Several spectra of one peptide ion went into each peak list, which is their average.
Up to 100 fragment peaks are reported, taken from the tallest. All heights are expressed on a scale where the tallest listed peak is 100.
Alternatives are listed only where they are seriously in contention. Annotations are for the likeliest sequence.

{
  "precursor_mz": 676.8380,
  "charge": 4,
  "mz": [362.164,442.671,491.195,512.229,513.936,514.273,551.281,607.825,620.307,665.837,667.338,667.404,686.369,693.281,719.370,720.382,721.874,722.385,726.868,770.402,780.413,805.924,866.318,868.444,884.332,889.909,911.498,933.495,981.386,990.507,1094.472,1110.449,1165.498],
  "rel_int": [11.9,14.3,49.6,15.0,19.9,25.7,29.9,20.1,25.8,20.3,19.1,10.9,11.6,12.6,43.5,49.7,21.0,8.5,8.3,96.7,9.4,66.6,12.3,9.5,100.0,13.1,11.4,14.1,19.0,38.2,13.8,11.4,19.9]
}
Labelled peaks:
m/z 667.338: y5
m/z 780.413: y6
m/z 551.281: y9^2
m/z 607.825: y10^2
m/z 721.874: y12^2
m/z 770.402: y13^2
m/z 513.936: y13^3
m/z 805.924: y14^2
m/z 512.229: b5
m/z 884.332: b8
m/z 981.386: b9
m/z 1094.472: b10
m/z 1165.498: b11
m/z 866.318: b8-H2O
m/z 514.273: y13^3+i
m/z 722.385: y12^2+i
Ranking:
#1 VPEEGPC[+57.0215]DPIAPLDLPHSLHAFHR (confidence 0.90)
Mods: carbamidomethylation on C7; Formula: C121H182N34O35S; Theoretical neutral mass: 2703.3228 Da; Explained intensity: 58%; Order not shown by the fragments: V1-G5, P6-D8, L13-D14, P16-S18, H20-R24

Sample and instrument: The analysed material came from Zea mays. The fragments were produced by CID.